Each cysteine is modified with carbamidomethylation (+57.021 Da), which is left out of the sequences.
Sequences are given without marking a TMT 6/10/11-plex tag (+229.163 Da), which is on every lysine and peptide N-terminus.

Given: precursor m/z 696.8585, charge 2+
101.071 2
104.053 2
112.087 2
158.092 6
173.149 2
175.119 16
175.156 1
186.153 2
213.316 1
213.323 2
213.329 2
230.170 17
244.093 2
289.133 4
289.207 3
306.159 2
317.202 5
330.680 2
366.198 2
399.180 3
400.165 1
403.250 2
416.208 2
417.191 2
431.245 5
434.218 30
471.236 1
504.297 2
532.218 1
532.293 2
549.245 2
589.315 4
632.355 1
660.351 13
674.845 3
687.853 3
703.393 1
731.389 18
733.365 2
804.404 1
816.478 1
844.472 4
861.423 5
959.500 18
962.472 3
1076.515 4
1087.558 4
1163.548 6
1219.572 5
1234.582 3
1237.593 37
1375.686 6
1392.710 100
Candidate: SNTGAAIDQMR
Confidence in the match: 99%
Also possible: nothing close
Monoisotopic mass: 1391.7030 Da; Precursor mass error: -0.4 ppm; Bonds covered: 10 of 10; Source protein: Collagen alpha-5(VI) chain (COL6A5, A8TX70); Residues: 312-322; Organism: Homo sapiens
Annotation:
101.071 2 Imm-Q
104.053 2 Imm-M
112.087 2 Imm-R-NH3
158.092 6 y1-NH3
173.149 2 n/a
175.119 16 y1
175.156 1 n/a
186.153 2 n/a
213.316 1 n/a
213.323 2 n/a
213.329 2 n/a
230.170 17 cleaved tag
244.093 2 int(DQ)
289.133 4 y2-NH3
289.207 3 a1
306.159 2 y2
317.202 5 b1
330.680 2 n/a
366.198 2 n/a
399.180 3 n/a
400.165 1 n/a
403.250 2 a2
416.208 2 y3-H2O
417.191 2 y3-NH3
431.245 5 b2
434.218 30 y3
471.236 1 n/a
504.297 2 a3
532.218 1 y4-NH3
532.293 2 b3
549.245 2 y4
589.315 4 b4
632.355 1 a5
660.351 13 b5
674.845 3 n/a
687.853 3 precursor-H2O++
703.393 1 a6
731.389 18 b6
733.365 2 y6
804.404 1 y7
816.478 1 a7
844.472 4 b7
861.423 5 y8
959.500 18 b8
962.472 3 y9
1076.515 4 y10
1087.558 4 b9
1163.548 6 n/a
1219.572 5 n/a
1234.582 3 n/a
1237.593 37 n/a
1375.686 6 n/a
1392.710 100 precursor

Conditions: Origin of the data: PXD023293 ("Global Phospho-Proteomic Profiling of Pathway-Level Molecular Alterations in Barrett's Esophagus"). Species of origin: Homo sapiens. Sample conditions: material: esophageal biopsy; multiplexed: Barrett's esophagus, paired adjacent normal and non-Barrett's control biopsies. Cleaved with trypsin. Spectra were acquired on Q Exactive HF-X. The peak lists were processed by MaxQuant, which moves fragments of known charge to their 1+ m/z.